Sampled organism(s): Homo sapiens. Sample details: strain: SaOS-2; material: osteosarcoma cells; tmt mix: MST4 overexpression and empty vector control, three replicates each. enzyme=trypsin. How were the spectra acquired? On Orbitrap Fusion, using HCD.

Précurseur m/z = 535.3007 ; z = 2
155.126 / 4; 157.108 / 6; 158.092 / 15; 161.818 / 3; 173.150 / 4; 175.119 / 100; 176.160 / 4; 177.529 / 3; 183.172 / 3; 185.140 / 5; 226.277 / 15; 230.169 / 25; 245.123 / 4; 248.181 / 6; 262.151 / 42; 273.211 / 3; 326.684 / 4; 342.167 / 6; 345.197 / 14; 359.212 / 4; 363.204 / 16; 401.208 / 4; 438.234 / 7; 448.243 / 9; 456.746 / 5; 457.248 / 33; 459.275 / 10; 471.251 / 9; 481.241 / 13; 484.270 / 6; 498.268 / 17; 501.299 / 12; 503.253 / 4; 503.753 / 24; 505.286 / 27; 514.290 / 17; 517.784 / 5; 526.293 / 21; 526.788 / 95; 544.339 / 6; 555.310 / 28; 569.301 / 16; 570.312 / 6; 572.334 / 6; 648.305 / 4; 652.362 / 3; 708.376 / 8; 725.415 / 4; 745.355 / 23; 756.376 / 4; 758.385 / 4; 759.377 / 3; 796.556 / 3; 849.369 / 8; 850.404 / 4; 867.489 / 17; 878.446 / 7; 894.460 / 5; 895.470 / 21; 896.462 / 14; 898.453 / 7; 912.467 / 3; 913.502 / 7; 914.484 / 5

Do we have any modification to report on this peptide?
Yes (a TMT 6/10/11-plex tag on the N-terminus).

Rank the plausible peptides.
(tmt)-DRAPPER
Assignment confidence: 0.95
Lower-ranked matches: none close

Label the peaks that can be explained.
y(1)+ 175.119
y(3)+ 401.208
y(4)+ 498.268
y(5)+ 569.301
y(6)+ 725.415
y(6)++ 363.204
b(1)+ 345.197
b(2)+ 501.299
b(3)+ 572.334
b(6)+ 895.470
b(6)++ 448.243
y(1)-H2O+ 157.108
y(1)-NH3+ 158.092
y(4)-NH3+ 481.241
y(6)-NH3+ 708.376
b(2)-NH3+ 484.270
b(3)-NH3+ 555.310
b(4)-NH3+ 652.362
b(4)-NH3++ 326.684
b(6)-NH3+ 878.446
a(3)+ 544.339
a(6)+ 867.489
precursor-H2O++ 526.293
precursor-NH3++ 526.788
tag ion 230.169

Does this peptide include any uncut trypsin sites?
1 missed: after R2.

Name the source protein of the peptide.
Nuclear RNA export factor 1 (NXF1, Q9UBU9), residues 99 to 105.